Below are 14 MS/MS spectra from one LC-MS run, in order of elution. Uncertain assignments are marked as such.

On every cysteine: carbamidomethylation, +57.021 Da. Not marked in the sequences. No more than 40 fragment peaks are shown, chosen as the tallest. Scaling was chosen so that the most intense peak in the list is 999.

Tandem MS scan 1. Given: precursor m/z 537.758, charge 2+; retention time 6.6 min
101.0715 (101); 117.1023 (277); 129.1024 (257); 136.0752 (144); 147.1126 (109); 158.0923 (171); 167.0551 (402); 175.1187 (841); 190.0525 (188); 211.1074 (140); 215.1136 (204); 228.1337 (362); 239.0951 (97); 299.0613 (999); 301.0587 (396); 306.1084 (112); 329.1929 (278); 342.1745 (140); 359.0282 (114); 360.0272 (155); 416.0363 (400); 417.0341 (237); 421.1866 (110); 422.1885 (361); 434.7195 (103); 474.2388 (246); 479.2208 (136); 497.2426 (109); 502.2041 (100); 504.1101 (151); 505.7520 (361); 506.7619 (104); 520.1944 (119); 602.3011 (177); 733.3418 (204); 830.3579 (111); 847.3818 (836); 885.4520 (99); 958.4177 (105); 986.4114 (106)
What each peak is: 175.1187 y1, 474.2388 y4, 602.3011 y5, 733.3418 y6, 847.3818 y7, 228.1337 b2, 342.1745 b3, 158.0923 y1-NH3, 830.3579 y7-NH3, 958.4177 y8-NH3, 211.1074 b2-NH3, 502.2041 internal QNMQ, 101.0715 immonium Q
Candidate: VQNMQGQNR
Certainty: 95%

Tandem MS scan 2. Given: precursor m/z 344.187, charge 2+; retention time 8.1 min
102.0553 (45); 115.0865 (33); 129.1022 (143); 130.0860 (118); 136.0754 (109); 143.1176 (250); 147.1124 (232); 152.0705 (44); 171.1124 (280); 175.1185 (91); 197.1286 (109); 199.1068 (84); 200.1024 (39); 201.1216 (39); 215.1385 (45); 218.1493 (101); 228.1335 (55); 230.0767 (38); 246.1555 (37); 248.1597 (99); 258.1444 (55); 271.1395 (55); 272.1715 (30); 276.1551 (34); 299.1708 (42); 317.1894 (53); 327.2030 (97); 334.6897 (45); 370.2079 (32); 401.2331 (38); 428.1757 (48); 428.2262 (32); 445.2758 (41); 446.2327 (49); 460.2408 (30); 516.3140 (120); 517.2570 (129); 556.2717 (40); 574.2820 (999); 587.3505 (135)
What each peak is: 147.1124 y1, 248.1597 y2, 460.2408 y4, 517.2570 y5, 574.2820 y6, 171.1124 b2, 228.1335 b3, 129.1022 y1-H2O, 130.0860 y1-NH3, 327.2030 y3-H2O, 556.2717 y6-H2O, 143.1176 a2, 199.1068 internal PT, 230.0767 internal GGD
Candidate: LGGDPTK
Certainty: 85%

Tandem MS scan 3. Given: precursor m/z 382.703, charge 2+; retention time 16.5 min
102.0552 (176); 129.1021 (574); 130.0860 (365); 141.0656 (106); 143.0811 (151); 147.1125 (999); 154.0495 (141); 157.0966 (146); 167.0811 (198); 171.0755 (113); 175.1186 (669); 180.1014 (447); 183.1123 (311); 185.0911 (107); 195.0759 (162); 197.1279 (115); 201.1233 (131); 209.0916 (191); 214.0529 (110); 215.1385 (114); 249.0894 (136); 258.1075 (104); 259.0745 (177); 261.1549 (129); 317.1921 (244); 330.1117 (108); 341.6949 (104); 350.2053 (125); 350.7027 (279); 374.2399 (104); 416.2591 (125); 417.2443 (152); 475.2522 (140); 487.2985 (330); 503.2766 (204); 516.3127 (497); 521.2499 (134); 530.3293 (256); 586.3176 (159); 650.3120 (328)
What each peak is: no ion series assigned
Candidate: none found

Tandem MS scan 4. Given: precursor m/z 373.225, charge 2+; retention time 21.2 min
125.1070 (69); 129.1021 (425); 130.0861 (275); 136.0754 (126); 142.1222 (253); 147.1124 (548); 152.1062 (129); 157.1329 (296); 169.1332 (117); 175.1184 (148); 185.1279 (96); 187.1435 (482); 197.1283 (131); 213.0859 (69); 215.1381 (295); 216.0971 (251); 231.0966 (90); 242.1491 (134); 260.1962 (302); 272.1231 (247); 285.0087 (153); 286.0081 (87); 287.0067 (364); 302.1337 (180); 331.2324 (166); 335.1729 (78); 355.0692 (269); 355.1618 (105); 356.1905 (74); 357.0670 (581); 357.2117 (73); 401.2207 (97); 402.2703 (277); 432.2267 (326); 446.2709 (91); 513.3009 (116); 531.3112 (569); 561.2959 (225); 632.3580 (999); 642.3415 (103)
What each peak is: 147.1124 y1, 260.1962 y2, 331.2324 y3, 402.2703 y4, 531.3112 y5, 632.3580 y6, 215.1381 b2, 129.1021 y1-H2O, 130.0861 y1-NH3, 513.3009 y5-H2O, 197.1283 b2-H2O, 187.1435 a2, 157.1329 internal AI-CO, 185.1279 internal AI, 213.0859 internal TE-H2O, 231.0966 internal TE, 272.1231 internal EAA, 302.1337 internal TEA
Candidate: LTEAAIK
Certainty: 65%
Could also be: LTEAALK (35%)
Mass alone cannot separate the I and L versions.

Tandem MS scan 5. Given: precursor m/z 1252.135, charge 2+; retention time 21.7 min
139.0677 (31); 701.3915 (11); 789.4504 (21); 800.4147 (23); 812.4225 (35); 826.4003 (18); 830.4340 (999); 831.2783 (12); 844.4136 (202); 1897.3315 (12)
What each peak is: no ion series assigned
Candidate: not identified

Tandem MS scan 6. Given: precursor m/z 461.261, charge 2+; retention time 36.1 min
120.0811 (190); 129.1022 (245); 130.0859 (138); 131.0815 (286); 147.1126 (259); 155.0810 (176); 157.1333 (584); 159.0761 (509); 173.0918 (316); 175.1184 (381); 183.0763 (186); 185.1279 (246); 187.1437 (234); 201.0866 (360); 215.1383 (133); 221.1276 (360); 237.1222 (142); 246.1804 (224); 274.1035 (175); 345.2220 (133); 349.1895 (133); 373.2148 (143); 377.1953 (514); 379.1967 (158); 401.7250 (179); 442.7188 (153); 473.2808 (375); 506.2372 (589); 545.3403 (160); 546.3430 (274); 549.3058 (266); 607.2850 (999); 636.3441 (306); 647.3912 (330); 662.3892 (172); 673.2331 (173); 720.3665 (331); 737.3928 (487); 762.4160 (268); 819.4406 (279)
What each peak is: 175.1184 y1, 473.2808 y4, 636.3441 y5, 737.3928 y6, 185.1279 b2, 720.3665 y6-NH3, 157.1333 a2
Candidate: ALTYAVQR
Certainty: 80%

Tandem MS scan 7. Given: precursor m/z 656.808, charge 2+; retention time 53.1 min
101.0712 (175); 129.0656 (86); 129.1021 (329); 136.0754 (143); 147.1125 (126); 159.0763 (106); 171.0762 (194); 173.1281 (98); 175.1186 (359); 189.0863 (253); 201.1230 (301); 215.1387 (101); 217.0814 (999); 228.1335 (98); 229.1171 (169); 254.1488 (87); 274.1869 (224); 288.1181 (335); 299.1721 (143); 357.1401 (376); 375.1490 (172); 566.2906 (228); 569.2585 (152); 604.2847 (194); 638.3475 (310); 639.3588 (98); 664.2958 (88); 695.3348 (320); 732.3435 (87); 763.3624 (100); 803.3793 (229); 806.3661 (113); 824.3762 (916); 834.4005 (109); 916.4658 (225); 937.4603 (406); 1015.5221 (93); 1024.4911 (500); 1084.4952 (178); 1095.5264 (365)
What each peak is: 147.1125 y1, 664.2958 y6, 763.3624 y7, 834.4005 y8, 1084.4952 y10, 229.1171 b2, 129.1021 y1-H2O, 201.1230 a2, 136.0754 immonium Y
Candidate: VESYAVDMAEAK
Certainty: 90%
Probably mixed in: TDASIEEYEVR (2+, m/z 656.31): 175.1186 y1, 217.0814 b2, 274.1869 y2, 288.1181 b3, 375.1490 b4, 566.2906 y4, 695.3348 y5, 824.3762 y6, 937.4603 y7, 1024.4911 y8, 1095.5264 y9

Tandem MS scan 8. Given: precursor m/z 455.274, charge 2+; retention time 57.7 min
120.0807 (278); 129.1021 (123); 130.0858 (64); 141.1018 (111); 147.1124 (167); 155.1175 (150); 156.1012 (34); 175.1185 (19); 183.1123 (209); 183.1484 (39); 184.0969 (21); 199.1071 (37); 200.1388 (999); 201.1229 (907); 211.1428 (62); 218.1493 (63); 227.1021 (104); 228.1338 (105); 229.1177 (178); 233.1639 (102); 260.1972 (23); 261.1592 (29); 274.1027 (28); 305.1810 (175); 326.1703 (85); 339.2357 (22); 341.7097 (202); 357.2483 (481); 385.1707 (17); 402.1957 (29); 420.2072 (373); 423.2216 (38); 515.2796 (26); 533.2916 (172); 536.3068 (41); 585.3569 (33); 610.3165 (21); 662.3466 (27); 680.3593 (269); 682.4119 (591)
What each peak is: 147.1124 y1, 260.1972 y2, 357.2483 y3, 585.3569 y5, 682.4119 y6, 341.7097 y6^2+, 228.1338 b2, 129.1021 y1-H2O, 130.0858 y1-NH3, 339.2357 y3-H2O, 200.1388 a2, 183.1484 internal IP-CO, 199.1071 internal PE-CO, 201.1229 internal EV-CO, 211.1428 internal IP, 227.1021 internal PE, 229.1177 internal EV, 326.1703 internal PEV, 423.2216 internal PEVP, 536.3068 internal PEVPI
Candidate: NIPEVPIK
Certainty: 80%

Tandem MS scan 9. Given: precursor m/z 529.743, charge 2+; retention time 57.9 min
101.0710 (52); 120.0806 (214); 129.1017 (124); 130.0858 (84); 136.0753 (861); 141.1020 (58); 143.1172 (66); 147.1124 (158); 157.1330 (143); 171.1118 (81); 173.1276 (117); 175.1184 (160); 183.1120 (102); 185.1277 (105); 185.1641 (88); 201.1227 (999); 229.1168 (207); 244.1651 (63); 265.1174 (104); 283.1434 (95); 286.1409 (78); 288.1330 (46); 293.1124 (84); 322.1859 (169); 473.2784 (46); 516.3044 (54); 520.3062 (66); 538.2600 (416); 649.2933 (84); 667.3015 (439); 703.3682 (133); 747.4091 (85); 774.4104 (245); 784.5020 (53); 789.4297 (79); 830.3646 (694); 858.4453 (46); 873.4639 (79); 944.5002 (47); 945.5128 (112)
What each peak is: 175.1184 y1, 322.1859 y2, 538.2600 y4, 667.3015 y5, 830.3646 y6, 229.1168 b2, 649.2933 y5-H2O, 201.1227 a2, 265.1174 internal YE-CO, 293.1124 internal YE, 120.0806 immonium F, 136.0753 immonium Y
Candidate: DLYESEFR
Certainty: 90%

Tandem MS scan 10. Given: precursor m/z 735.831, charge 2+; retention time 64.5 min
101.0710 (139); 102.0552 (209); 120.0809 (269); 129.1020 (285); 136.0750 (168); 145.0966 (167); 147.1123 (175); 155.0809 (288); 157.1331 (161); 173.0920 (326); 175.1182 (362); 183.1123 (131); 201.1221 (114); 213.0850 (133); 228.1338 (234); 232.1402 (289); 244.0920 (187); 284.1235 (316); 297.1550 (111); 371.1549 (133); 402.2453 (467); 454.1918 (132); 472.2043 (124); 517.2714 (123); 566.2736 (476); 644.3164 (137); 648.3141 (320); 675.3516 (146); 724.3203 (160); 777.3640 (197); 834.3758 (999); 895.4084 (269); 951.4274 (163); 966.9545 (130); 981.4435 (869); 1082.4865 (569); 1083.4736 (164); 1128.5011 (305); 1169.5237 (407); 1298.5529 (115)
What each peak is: 175.1182 y1, 724.3203 y6, 1128.5011 y10, 244.0920 b3, 102.0552 immonium E, 136.0750 immonium Y
Candidate: GDAVSSMVYEADAR
Certainty: 35%

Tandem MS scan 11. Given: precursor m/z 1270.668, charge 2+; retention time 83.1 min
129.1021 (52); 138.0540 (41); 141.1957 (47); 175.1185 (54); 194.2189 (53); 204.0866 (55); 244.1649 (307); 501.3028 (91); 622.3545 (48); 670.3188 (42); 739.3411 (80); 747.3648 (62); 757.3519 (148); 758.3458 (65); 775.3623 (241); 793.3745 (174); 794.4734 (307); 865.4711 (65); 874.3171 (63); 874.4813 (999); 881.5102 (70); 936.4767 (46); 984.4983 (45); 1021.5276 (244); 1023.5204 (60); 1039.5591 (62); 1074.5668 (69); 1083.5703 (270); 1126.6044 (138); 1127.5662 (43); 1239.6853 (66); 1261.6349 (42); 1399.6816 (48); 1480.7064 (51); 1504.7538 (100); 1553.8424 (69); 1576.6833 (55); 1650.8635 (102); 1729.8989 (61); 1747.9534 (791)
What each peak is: 244.1649 y2, 501.3028 y5, 794.4734 y8, 881.5102 y9, 1039.5591 y11, 1126.6044 y12, 1239.6853 y13, 1553.8424 y17, 1747.9534 y19, 874.4813 y19^2+, 1083.5703 y23^2+, 793.3745 b8, 129.1021 y1-H2O, 865.4711 y19-H2O^2+, 1074.5668 y23-H2O^2+, 775.3623 b8-H2O
Candidate: LSSSPYGTPPGGSLLSGTSPPVGSIPK
Certainty: 90%

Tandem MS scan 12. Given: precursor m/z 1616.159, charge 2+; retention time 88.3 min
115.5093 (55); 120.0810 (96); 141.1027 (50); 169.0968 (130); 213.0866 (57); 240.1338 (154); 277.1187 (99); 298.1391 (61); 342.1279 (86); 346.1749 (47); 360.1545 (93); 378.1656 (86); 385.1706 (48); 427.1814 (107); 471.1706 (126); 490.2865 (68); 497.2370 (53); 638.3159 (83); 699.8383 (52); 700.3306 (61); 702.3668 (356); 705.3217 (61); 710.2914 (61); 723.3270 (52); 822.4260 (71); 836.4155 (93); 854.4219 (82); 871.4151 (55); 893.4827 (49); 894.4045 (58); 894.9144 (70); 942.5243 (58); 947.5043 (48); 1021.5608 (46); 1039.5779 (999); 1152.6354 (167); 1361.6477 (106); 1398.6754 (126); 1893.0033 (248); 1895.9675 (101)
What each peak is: no ion series assigned
Candidate: unidentified

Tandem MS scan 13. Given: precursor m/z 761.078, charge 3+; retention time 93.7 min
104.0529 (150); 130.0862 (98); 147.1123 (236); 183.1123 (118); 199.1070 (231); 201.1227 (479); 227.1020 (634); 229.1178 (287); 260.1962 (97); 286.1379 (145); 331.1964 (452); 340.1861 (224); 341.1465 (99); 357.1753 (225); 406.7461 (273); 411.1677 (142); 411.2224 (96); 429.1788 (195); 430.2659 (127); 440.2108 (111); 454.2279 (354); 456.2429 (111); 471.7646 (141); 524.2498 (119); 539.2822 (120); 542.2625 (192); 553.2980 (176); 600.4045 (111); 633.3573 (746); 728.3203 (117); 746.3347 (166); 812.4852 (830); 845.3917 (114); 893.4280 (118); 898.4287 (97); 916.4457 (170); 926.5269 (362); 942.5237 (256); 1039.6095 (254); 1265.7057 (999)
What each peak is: no ion series assigned
Candidate: none found

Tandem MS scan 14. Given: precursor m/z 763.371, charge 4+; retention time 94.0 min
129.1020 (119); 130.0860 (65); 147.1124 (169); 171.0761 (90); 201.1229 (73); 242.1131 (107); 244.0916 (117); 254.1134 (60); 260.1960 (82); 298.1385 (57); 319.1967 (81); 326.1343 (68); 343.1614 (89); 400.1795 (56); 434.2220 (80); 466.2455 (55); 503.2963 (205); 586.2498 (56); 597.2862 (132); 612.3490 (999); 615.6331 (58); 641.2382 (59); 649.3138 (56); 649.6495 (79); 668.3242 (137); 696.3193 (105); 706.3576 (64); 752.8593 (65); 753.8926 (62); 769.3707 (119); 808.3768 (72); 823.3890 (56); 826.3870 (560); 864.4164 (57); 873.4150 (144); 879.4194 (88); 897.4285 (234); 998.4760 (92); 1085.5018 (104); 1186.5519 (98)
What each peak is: no ion series assigned
Candidate: none found

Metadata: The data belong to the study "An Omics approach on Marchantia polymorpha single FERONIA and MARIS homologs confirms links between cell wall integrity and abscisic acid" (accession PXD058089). The sample was obtained from Marchantia polymorpha. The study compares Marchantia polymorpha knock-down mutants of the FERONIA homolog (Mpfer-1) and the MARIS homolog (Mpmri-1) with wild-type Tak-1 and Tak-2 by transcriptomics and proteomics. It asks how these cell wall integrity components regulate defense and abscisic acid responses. Sample conditions: run type: fraction series; material: thallus with rhizoids; pooled conditions: Tak-1, Tak-2, Mpfer-1, Mpmri-1; extract: strong cation exchange fractionation; fraction: SCX fraction 5. Proteolytic enzyme: trypsin. Acquired on Q Exactive Plus with HCD.